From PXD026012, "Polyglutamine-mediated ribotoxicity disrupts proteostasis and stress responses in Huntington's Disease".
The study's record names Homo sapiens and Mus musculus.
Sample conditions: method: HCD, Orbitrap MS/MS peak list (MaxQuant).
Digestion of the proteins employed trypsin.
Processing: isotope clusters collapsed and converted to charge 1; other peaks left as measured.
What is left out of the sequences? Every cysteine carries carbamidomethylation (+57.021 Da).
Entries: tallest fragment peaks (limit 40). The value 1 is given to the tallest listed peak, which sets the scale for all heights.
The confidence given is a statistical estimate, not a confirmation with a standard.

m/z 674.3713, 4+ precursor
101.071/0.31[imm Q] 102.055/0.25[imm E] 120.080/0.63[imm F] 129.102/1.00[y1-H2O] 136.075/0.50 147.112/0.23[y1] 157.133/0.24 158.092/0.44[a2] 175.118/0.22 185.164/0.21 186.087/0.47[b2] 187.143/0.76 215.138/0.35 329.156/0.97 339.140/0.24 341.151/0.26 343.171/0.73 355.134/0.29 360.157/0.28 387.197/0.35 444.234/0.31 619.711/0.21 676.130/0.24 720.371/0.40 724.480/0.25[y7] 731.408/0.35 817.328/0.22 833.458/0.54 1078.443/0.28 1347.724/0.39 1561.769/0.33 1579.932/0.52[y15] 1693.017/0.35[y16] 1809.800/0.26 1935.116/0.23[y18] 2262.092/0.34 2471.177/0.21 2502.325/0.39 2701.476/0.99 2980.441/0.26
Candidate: NAAENM[Oxidation]LEILGFKVPQAQPAKPALK
Match probability: 0.90
Not ruled out: -
Elemental formula: C121H200N32O35S
Calculated mass: 2693.4575 Da
Source protein: Double-stranded RNA-binding protein Staufen homolog 1 (Stau1, Q9Z108)
Position in protein: 253-277
Protein's organism: Mus musculus